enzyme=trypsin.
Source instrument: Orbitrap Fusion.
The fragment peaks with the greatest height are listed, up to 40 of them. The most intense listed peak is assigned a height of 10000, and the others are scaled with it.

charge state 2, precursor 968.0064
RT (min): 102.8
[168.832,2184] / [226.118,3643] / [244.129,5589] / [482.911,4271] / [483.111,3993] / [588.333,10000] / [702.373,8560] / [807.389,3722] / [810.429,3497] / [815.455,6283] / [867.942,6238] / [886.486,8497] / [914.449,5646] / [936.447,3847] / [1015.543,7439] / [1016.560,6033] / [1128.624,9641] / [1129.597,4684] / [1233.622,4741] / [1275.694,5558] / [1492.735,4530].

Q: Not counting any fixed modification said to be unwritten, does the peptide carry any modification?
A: Nope.

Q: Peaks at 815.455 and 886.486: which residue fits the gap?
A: That is a gap of 71.031, so it matches alanine (A) (residue mass 71.037).

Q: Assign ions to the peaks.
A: internal-DK at 244.129 | y6 at 588.333 | y7 at 702.373 | b7 at 807.389 | y15++ at 810.429 | y8 at 815.455 | y16++ at 867.942 | y9 at 886.486 | y10 at 1015.543 | y11 at 1128.624 | b11 at 1233.622 | y12 at 1275.694

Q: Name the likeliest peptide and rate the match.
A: TVDKSEFLEALNPASSVK
Probability correct: 0.99